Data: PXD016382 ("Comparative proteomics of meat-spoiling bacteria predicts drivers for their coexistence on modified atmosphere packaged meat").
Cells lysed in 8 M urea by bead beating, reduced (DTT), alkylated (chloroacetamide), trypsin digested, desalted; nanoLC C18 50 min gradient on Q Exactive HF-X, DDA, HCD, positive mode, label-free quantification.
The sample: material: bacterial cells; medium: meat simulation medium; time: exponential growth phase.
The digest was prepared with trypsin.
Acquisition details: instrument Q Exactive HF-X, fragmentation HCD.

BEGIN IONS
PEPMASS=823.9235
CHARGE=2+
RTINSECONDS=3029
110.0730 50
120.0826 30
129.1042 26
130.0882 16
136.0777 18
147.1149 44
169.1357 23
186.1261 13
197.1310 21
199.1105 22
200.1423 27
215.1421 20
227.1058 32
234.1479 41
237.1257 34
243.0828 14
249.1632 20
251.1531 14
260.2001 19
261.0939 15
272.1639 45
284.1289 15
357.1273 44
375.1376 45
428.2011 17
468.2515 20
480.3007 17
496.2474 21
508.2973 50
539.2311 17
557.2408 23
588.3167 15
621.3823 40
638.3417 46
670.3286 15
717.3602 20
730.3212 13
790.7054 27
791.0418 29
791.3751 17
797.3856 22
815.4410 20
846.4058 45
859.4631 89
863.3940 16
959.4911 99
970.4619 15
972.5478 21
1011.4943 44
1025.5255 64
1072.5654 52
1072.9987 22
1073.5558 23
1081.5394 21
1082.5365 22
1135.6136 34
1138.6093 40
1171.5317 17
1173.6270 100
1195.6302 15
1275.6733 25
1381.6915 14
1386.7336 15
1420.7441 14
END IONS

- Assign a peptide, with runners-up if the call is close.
  EMNVTIIEEENGLR (90%)

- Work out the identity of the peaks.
  b2-H2O at 243.0828, b2 at 261.0939, b3-H2O at 357.1273, b3 at 375.1376, b5-H2O at 557.2408, y5 at 588.3167, b6-H2O at 670.3286, y6 at 717.3602, y7 at 846.4058, y8 at 959.4911, b10-NH3 at 1171.5317, y10 at 1173.6270, y12 at 1386.7336
Probably co-isolated: TGLVHISEVSDTFIK (2+), giving y1 at 147.1149, y2 at 260.2001, b3 at 272.1639, b5 at 508.2973, b6 at 621.3823, y9 at 1025.5255, y10 at 1138.6093, y11 at 1275.6733